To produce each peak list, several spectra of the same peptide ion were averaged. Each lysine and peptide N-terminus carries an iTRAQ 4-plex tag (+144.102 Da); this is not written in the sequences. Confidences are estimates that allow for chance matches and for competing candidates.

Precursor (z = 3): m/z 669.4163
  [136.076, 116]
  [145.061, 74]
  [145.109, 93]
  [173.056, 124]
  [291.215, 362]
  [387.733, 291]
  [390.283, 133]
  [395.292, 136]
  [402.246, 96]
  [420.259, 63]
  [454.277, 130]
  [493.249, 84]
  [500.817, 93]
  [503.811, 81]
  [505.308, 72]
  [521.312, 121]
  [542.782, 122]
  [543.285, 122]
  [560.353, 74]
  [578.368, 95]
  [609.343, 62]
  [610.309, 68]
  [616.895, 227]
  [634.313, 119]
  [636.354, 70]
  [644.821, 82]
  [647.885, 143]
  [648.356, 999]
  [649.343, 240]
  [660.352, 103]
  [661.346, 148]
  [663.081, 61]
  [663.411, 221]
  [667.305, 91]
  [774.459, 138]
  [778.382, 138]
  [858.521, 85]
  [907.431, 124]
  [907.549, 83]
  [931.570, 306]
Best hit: EKIDILVNKTEK
Match probability: 99%
Monoisotopic mass: 2005.2270 Da
Bonds covered: 8 of 11
Stretches of unproven order: K2-D4, N8-K9
Annotated peaks:
  [136.076, 116] unknown
  [145.061, 74] unknown
  [145.109, 93] cleaved tag
  [173.056, 124] unknown
  [291.215, 362] y1
  [387.733, 291] b4^2+
  [390.283, 133] unknown
  [395.292, 136] unknown
  [402.246, 96] y2-18
  [420.259, 63] y2
  [454.277, 130] y5^2+
  [493.249, 84] unknown
  [500.817, 93] b6^2+
  [503.811, 81] y6^2+
  [505.308, 72] unknown
  [521.312, 121] y3
  [542.782, 122] unknown
  [543.285, 122] unknown
  [560.353, 74] y7^2+
  [578.368, 95] y11^3+
  [609.343, 62] unknown
  [610.309, 68] unknown
  [616.895, 227] y8^2+
  [634.313, 119] unknown
  [636.354, 70] unknown
  [644.821, 82] unknown
  [647.885, 143] unknown
  [648.356, 999] unknown
  [649.343, 240] unknown
  [660.352, 103] unknown
  [661.346, 148] unknown
  [663.081, 61] unknown
  [663.411, 221] precursor-18^3+
  [667.305, 91] unknown
  [774.459, 138] b4
  [778.382, 138] unknown
  [858.521, 85] b11^2+
  [907.431, 124] unknown
  [907.549, 83] y5
  [931.570, 306] unknown

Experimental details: The sample was prepared from Plasmodium falciparum. Fragment ions were generated by HCD.